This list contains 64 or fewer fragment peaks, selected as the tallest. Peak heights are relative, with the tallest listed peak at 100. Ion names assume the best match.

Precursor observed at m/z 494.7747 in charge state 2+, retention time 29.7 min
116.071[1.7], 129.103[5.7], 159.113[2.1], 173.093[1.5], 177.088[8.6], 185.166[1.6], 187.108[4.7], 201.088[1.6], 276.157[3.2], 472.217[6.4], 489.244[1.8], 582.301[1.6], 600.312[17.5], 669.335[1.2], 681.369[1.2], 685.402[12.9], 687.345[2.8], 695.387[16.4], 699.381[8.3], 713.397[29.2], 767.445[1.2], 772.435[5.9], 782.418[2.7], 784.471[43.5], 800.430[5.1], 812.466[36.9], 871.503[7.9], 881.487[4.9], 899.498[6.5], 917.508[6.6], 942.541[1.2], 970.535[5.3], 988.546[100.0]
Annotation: y(2) (177.09) | y(3) (276.16) | b(4) (472.22) | b(5) (600.31) | b(6) (713.40) | b(7) (812.47) | b(8) (899.50) | b(5)-H2O (582.30) | b(6)-H2O (695.39) | b(8)-H2O (881.49) | a(6) (685.40) | a(7) (784.47) | a(8) (871.50) | prec (988.55)
First choice: READKIVSA
Estimated probability: 99%
Runners-up: none in contention
Molecular formula: C41H73N13O15 | Calculated mass: 987.5349 Da | Cleavages seen: 5 of 8 | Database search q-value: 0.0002 | Protein match: Leptin receptor (LEPR, P48357) | Protein's organism: Homo sapiens | Order not shown by the fragments: R1-D4

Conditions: Species of origin: Homo sapiens. Sample details: strain: HCT116; material: colon cancer cells. The experiment did not involve protease digestion of the sample. What were the spectra measured on? Orbitrap Fusion Lumos.